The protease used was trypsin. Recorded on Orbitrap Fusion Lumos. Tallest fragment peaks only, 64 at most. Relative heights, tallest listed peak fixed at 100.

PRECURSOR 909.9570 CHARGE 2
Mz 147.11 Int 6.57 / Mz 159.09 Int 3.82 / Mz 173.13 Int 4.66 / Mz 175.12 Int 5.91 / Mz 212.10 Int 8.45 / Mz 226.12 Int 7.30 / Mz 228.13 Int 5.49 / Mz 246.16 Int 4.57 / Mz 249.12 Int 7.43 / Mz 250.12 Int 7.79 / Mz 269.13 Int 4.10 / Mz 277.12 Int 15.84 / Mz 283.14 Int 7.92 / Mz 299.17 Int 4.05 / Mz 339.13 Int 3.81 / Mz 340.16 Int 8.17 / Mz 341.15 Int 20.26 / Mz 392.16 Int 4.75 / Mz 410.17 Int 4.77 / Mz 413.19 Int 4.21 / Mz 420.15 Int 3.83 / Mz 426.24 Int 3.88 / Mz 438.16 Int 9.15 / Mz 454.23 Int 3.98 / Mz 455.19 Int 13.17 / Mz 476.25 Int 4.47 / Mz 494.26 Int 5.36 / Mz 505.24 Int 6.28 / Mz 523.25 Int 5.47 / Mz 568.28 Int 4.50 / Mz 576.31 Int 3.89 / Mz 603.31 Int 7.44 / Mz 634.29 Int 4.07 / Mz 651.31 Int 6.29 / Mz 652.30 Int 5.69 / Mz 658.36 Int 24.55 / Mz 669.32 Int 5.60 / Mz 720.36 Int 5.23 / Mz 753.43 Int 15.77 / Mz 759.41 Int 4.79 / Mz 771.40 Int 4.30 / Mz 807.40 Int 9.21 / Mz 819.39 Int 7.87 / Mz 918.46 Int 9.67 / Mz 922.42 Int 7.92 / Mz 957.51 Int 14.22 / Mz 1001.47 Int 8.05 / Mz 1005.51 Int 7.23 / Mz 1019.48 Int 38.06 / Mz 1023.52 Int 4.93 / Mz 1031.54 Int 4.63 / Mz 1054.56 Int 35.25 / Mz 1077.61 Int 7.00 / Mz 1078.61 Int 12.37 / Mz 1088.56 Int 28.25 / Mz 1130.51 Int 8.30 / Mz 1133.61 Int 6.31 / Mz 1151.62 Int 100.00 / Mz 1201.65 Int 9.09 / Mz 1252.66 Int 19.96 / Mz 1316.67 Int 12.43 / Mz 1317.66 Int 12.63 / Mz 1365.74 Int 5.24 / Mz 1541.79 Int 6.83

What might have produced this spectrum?
NYPQDIGLVTDEVEAR
ID confidence: good, 90%

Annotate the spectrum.
175.12 y1, 246.16 y2, 250.12 a2, 603.31 y5, 771.40 y14^2, 819.39 y7, 918.46 y8, 1031.54 y9, 1088.56 y10, 1201.65 y11, 1316.67 y12, 1541.79 y14

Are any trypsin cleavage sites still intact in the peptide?
None present.

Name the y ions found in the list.
y1, y2, y5, y7, y8, y9, y10, y11, y12 and y14.

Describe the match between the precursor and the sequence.
+10.9 ppm, based on a calculated m/z of 909.9471.